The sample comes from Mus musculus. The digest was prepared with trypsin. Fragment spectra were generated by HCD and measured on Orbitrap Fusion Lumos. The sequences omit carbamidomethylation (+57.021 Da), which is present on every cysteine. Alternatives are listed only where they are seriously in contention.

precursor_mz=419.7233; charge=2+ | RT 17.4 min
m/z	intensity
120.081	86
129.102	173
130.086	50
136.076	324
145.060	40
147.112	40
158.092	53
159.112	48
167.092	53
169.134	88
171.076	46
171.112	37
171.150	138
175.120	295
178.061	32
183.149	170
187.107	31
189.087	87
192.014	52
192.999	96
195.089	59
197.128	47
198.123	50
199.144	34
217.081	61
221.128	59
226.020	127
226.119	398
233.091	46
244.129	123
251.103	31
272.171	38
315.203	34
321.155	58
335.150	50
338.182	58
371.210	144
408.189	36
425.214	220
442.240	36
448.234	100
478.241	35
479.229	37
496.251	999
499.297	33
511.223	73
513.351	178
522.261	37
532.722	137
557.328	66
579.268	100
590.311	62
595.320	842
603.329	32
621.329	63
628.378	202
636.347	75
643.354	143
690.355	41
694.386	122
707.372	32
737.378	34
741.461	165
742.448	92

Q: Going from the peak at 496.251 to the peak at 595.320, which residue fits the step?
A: It works out to 99.069, which fits valine (V) (residue mass 99.068).

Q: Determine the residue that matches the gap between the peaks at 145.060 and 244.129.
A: The match is valine (V): gap 99.069, residue mass 99.068.

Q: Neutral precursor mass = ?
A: M = (m/z − 1.00728) × 2 = 837.432 Da.

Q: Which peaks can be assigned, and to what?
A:
- y4, 496.251
- y5, 595.320
- b3-H2O, 226.119
- imm(Y), 136.076
- y1, 175.120
- y3, 425.214
- int. VV-CO, 171.150
- b3, 244.129
- y6, 694.386
- y2-NH3, 321.155
- y2, 338.182
- y1-NH3, 158.092
- int. SV-CO, 159.112
- int. SY-H2O, 233.091
- b2, 145.060
- int. VA, 171.112
- y4-NH3, 479.229
- y3-NH3, 408.189
- y4-H2O, 478.241
- int. VV, 199.144
- int. SV, 187.107
- int. SY, 251.103

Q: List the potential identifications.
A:
  GSVVASYR | high, 99%

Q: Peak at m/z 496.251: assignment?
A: mz=496.251; ion=y4; description=the last 4 residues (ASYR), charge 1+

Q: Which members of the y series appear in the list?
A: y1, y2, y3, y4, y5 and y6.